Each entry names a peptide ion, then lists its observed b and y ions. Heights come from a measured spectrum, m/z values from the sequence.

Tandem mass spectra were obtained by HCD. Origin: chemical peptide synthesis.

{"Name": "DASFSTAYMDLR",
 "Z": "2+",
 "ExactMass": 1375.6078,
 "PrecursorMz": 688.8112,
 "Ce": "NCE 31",
 "peaks": [[175.119,164,"y1"],[187.071,506,"b2"],[274.103,476,"b3"],[288.203,999,"y2"],[384.689,4,"y6²⁺"],[403.230,118,"y3"],[421.172,42,"b4"],[508.204,31,"b5"],[534.270,176,"y4"],[552.263,4,"y9²⁺"],[609.251,10,"b6"],[680.289,27,"b7"],[697.334,462,"y5"],[768.371,445,"y6"],[869.419,469,"y7"],[956.451,843,"y8"],[1103.519,211,"y9"],[1190.551,106,"y10"]]}

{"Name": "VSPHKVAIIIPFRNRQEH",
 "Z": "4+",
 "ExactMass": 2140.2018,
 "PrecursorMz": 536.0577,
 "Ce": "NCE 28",
 "peaks": [[156.077,999,"y1"],[187.108,123,"b2"],[360.214,13,"b7²⁺"],[361.853,21,"y8³⁺"],[416.756,19,"b8²⁺"],[473.298,24,"b9²⁺"],[474.937,13,"y11³⁺"],[542.276,256,"y8²⁺"],[574.337,47,"y14³⁺"],[598.818,121,"y9²⁺"],[620.023,232,"y15³⁺"],[652.374,419,"y16³⁺"],[655.360,218,"y10²⁺"],[681.385,175,"y17³⁺"],[711.902,88,"y11²⁺"],[719.420,16,"b7"],[747.420,102,"y12²⁺"],[796.955,97,"y13²⁺"],[861.002,107,"y14²⁺"]]}

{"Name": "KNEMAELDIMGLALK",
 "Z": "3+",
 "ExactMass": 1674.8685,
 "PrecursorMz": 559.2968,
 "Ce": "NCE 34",
 "peaks": [[147.113,171,"y1"],[243.145,46,"b2"],[260.197,202,"y2"],[287.636,8,"b5²⁺"],[316.694,33,"y6²⁺"],[331.234,205,"y3"],[352.158,9,"b6²⁺"],[372.188,79,"b3"],[373.236,23,"y7²⁺"],[408.700,9,"b7²⁺"],[444.318,73,"y4"],[501.340,793,"y5"],[503.228,137,"b4"],[574.265,275,"b5"],[632.380,999,"y6"],[703.308,673,"b6"],[745.464,311,"y7"],[816.392,109,"b7"],[860.491,404,"y8"],[931.419,696,"b8"],[973.575,67,"y9"],[1044.503,102,"b9"],[1232.565,27,"b11"]]}

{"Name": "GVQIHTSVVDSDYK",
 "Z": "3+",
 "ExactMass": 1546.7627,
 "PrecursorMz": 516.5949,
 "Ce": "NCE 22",
 "peaks": [[147.113,16,"y1"],[157.097,228,"b2"],[285.156,92,"b3"],[310.176,135,"y2"],[314.135,11,"y5²⁺"],[362.193,46,"b7²⁺"],[363.669,115,"y6²⁺"],[411.727,61,"b8²⁺"],[413.203,20,"y7²⁺"],[425.203,8,"y3"],[461.261,22,"b9²⁺"],[507.243,9,"y9²⁺"],[512.235,123,"y4"],[518.775,10,"b10²⁺"],[535.299,15,"b5"],[575.772,124,"y10²⁺"],[619.804,7,"b12²⁺"],[627.262,327,"y5"],[632.314,261,"y11²⁺"],[636.346,8,"b6"],[696.344,999,"y12²⁺"],[723.378,113,"b7"],[726.330,293,"y6"],[822.447,153,"b8"],[825.399,51,"y7"],[912.431,28,"y8"],[921.515,15,"b9"],[1013.479,47,"y9"],[1150.537,21,"y10"]]}

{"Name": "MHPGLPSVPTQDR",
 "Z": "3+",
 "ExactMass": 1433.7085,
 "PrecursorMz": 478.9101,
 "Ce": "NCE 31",
 "peaks": [[175.119,104,"y1"],[269.107,178,"b2"],[290.146,18,"y2"],[308.656,545,"y5²⁺"],[317.163,24,"b6²⁺"],[358.190,7,"y6²⁺"],[360.679,13,"b7²⁺"],[401.706,6,"y7²⁺"],[418.204,107,"y3"],[423.181,30,"b4"],[519.252,261,"y4"],[536.265,238,"b5"],[616.305,999,"y5"],[633.318,9,"b6"],[715.373,17,"y6"],[720.350,193,"b7"],[802.405,31,"y7"],[819.418,68,"b8"],[899.458,11,"y8"]]}

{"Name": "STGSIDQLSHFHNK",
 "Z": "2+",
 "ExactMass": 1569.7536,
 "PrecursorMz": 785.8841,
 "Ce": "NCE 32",
 "peaks": [[147.113,215,"y1"],[189.087,391,"b2"],[246.108,94,"b3"],[261.156,802,"y2"],[333.140,483,"b4"],[398.215,776,"y3"],[545.283,472,"y4"],[561.251,97,"b6"],[563.275,212,"y9²⁺"],[619.817,166,"y10²⁺"],[655.810,99,"b12²⁺"],[663.333,285,"y11²⁺"],[682.342,413,"y5"],[689.310,94,"b7"],[691.844,669,"y12²⁺"],[712.831,276,"b13²⁺"],[742.368,220,"y13²⁺"],[769.374,906,"y6"],[882.458,497,"y7"],[1010.517,366,"y8"],[1125.544,999,"y9"],[1173.553,261,"b11"],[1238.628,259,"y10"],[1310.612,215,"b12"],[1382.681,257,"y12"]]}

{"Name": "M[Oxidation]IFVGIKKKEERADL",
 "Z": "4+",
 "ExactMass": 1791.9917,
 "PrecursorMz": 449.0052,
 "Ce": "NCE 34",
 "peaks": [[132.102,178,"y1"],[261.127,33,"b2"],[372.884,40,"y9³⁺"],[408.195,31,"b3"],[410.579,33,"y10³⁺"],[429.586,193,"y11³⁺"],[430.727,72,"y7²⁺"],[462.609,259,"y12³⁺"],[474.267,117,"y4"],[494.775,296,"y8²⁺"],[511.631,141,"y13³⁺"],[549.326,14,"y14³⁺"],[558.822,567,"y9²⁺"],[603.310,207,"y5"],[615.364,98,"y10²⁺"],[643.875,999,"y11²⁺"],[693.409,369,"y12²⁺"],[732.352,260,"y6"],[766.943,102,"y13²⁺"],[860.447,347,"y7"],[988.542,186,"y8"],[1116.637,34,"y9"]]}

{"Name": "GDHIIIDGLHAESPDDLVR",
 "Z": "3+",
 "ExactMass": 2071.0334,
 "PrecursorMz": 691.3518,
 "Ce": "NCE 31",
 "peaks": [[175.119,160,"y1"],[212.103,23,"b4²⁺"],[310.115,999,"b3"],[325.187,18,"b6²⁺"],[387.271,229,"y3"],[423.199,557,"b4"],[502.298,190,"y4"],[536.283,480,"b5"],[569.778,499,"y10²⁺"],[571.801,91,"b11²⁺"],[617.325,42,"y5"],[626.320,33,"y11²⁺"],[636.323,105,"b12²⁺"],[649.367,154,"b6"],[654.831,309,"y12²⁺"],[679.839,45,"b13²⁺"],[712.344,167,"y13²⁺"],[714.378,278,"y6"],[764.394,89,"b7"],[768.886,256,"y14²⁺"],[801.410,367,"y7"],[821.415,142,"b8"],[825.428,788,"y15²⁺"],[843.392,56,"b16²⁺"],[881.970,300,"y16²⁺"],[930.453,369,"y8"],[934.499,167,"b9"],[1001.490,572,"y9"],[1138.549,138,"y10"],[1423.681,22,"y13"]]}

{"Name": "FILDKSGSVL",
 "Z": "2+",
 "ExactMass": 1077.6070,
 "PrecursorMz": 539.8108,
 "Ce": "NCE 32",
 "peaks": [[132.102,244,"y1"],[231.170,37,"y2"],[261.160,374,"b2"],[374.244,20,"b3"],[489.271,28,"b4"],[590.351,115,"y6"],[704.398,19,"b6"],[705.378,263,"y7"],[818.462,999,"y8"],[848.451,98,"b8"],[931.546,98,"y9"],[947.520,50,"b9"]]}